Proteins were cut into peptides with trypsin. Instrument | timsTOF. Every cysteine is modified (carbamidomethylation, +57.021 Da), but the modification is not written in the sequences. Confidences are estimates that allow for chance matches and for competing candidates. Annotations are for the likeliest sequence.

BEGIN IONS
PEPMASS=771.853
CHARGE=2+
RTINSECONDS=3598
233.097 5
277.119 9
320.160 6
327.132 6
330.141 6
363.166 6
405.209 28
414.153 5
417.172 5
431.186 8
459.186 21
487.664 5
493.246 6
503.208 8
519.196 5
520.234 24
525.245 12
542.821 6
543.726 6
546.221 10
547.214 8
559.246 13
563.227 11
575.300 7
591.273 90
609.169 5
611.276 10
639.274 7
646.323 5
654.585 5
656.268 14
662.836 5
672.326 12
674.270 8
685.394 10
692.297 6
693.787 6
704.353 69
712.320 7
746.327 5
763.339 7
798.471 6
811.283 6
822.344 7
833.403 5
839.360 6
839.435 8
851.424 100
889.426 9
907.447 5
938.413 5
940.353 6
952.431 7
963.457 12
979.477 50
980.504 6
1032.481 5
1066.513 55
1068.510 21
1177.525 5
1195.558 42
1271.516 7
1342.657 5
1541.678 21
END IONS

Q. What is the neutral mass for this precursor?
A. By the relation M = (m/z − 1.00728) × 2, M is 1541.691 Da.

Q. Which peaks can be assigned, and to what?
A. internal FE = 277.119 | a3 = 320.160 | b3-H2O = 330.141 | internal SQF = 363.166 | y3 = 405.209 | b4-H2O = 459.186 | y4-NH3 = 503.208 | y4 = 520.234 | y9-NH3 2+ = 525.245 | b5-H2O = 546.221 | y5 = 591.273 | b6-H2O = 674.270 | b6 = 692.297 | y6 = 704.353 | p-NH3 2+ = 763.339 | y7-H2O = 833.403 | b7 = 839.360 | y7 = 851.424 | b8 = 952.431 | y8 = 979.477 | y9 = 1066.513 | y10 = 1195.558

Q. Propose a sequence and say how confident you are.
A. EAFESQFLADTER
ID confidence: secure